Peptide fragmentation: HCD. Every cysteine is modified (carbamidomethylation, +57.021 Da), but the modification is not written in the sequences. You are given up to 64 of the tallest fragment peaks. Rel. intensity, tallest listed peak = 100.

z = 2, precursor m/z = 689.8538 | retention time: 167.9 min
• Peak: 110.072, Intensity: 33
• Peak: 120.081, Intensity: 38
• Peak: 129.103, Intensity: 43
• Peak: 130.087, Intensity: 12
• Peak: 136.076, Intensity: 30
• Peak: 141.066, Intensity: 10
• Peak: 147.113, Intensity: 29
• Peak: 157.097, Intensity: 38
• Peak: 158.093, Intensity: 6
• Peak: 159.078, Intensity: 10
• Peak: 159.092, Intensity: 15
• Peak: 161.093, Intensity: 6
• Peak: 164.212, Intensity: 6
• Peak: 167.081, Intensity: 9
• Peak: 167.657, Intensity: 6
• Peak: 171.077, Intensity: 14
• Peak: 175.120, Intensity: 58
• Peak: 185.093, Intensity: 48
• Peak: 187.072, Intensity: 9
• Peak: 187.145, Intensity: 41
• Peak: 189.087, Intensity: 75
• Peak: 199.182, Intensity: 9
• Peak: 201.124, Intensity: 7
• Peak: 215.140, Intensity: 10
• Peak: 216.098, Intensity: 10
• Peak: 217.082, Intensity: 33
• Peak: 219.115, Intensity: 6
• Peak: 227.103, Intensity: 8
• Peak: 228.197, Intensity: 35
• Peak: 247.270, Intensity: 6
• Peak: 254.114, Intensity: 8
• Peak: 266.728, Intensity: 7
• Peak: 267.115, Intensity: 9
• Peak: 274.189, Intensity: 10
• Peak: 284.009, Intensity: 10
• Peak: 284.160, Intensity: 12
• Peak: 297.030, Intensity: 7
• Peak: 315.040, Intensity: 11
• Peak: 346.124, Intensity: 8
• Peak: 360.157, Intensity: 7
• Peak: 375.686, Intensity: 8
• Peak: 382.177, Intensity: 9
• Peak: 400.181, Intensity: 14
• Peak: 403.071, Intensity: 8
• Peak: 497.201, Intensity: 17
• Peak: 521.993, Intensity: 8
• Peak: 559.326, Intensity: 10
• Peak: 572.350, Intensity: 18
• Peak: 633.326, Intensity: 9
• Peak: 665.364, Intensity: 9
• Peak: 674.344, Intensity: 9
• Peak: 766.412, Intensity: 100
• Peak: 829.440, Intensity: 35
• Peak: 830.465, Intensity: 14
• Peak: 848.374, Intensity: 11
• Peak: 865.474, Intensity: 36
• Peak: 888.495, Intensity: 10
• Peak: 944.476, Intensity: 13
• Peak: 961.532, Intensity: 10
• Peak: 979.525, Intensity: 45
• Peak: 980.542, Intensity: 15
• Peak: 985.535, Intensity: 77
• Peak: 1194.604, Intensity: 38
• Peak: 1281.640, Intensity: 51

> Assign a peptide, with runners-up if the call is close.
PSSQNVTEYVVR
Match confidence: 99%
Other possibilities: nothing close

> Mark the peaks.
y6+ 766.41, y1+ 175.12, y11+ 1281.64, b2+ 185.09, y8+ 979.53, a2+ 157.10, y10+ 1194.60, y7+ 865.47, immonium Y 136.08, b5-NH3+ 497.20, b4+ 400.18, y2+ 274.19, b2-H2O+ 167.08, b4-H2O+ 382.18, y5+ 665.36, b3-H2O+ 254.11, y1-NH3+ 158.09

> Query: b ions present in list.
b2 and b4.

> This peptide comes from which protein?
General transcription factor IIF subunit 1 (GTF2F1, P35269), residues 6 to 17.

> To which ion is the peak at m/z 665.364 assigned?
You are looking at y5+ at m/z 665.364, which corresponds to the last 5 residues (EYVVR), charge 1+.